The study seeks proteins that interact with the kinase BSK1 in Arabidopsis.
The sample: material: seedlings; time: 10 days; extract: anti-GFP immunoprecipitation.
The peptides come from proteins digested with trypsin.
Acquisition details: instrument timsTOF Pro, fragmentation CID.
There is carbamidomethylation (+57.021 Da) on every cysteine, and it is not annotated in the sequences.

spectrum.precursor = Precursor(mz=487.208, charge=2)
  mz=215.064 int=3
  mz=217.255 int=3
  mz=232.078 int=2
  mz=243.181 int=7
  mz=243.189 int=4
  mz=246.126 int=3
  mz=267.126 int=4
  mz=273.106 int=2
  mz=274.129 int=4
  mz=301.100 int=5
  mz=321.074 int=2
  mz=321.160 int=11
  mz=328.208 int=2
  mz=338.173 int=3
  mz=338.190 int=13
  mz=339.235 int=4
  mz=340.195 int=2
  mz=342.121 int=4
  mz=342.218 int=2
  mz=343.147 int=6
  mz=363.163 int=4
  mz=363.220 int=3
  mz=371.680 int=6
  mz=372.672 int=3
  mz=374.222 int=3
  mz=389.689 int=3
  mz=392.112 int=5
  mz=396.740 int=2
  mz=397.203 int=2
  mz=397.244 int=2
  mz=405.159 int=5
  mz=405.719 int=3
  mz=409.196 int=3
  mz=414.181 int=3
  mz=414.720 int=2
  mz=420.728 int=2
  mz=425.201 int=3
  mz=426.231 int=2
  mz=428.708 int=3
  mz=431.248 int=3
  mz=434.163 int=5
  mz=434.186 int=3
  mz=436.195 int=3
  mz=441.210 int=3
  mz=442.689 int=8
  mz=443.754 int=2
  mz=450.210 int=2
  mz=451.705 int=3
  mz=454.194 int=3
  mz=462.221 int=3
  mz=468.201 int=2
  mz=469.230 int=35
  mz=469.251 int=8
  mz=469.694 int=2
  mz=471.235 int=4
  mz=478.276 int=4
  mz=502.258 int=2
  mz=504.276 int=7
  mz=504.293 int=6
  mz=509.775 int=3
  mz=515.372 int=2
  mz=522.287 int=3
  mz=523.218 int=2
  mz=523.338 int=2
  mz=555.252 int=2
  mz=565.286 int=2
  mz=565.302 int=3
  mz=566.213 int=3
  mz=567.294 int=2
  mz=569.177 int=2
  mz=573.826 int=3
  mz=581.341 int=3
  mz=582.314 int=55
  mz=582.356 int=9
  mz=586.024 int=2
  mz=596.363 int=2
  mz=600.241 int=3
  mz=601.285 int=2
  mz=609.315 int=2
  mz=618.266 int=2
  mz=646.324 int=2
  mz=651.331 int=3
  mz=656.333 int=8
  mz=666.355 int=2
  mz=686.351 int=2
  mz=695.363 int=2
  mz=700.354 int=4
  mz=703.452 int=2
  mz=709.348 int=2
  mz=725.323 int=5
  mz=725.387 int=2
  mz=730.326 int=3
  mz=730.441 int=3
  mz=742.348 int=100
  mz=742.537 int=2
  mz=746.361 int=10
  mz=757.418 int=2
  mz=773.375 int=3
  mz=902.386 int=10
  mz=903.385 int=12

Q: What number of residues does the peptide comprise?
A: Peptide length = 7 residues.

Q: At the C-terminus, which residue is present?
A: Residue: arginine (R).

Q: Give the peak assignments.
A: [(232.078, "b2"), (321.074, "internal CC"), (321.160, "y2-NH3"), (338.190, "y2"), (363.163, "y5-NH3^2+"), (371.680, "y5^2+"), (392.112, "b3"), (469.230, "y3"), (565.286, "y4-NH3"), (582.314, "y4"), (725.323, "y5-NH3"), (742.348, "y5"), (902.386, "y6")]

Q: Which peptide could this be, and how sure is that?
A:
#1 ACCLMYR, 0.95

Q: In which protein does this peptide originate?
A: Tubulin alpha-2 chain (TUBA2, B9DGT7), residues 314 to 320 (other genes whose proteins hold it: 8).